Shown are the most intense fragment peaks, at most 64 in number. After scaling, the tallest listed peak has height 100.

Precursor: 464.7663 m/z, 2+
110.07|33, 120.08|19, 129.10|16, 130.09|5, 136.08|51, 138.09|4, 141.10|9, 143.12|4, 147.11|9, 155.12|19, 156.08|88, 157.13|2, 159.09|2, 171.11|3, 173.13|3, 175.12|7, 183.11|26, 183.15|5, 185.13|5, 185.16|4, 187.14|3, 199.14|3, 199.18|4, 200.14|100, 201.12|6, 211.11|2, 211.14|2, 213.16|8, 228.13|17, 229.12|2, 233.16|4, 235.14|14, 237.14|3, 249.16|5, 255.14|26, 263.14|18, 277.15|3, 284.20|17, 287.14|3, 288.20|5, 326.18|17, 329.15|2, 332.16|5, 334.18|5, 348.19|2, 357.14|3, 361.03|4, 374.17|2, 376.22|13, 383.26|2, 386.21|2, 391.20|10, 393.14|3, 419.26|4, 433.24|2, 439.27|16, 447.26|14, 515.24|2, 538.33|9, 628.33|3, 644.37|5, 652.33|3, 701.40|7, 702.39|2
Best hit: NLYVIAVH, probability 0.99
Modifications: none
Chemical formula: C44H69N11O11
Monoisotopic mass: 927.5178 Da
Mass error: +0.3 ppm
Explained intensity: 71%
Bond coverage: 6 of 7
Measured neutral mass: 927.518 Da
Fragment assignments:
* 110.07 = Imm-H
* 136.08 = Imm-Y
* 143.12 = int(AV-CO)
* 156.08 = y1
* 157.13 = int(IA-CO)
* 171.11 = int(AV)
* 185.13 = int(IA)
* 185.16 = int(VI-CO)
* 200.14 = a2
* 211.11 = b2-NH3
* 213.16 = int(VI)
* 228.13 = b2
* 235.14 = int(YV-CO)
* 237.14 = y2-H2O
* 249.16 = int(LY-CO)
* 255.14 = y2
* 263.14 = int(YV)
* 277.15 = int(LY)
* 284.20 = int(VIA)
* 326.18 = y3
* 374.17 = b3-NH3
* 376.22 = int(LYV)
* 383.26 = int(VIAV)
* 391.20 = b3
* 439.27 = y4
* 447.26 = int(YVIA)
* 538.33 = y5
* 701.40 = y6

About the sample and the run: Organism(s): Drosophila melanogaster. Proteins were subjected to digestion with trypsin. Instrument used: Q Exactive. Fragmentation used: HCD.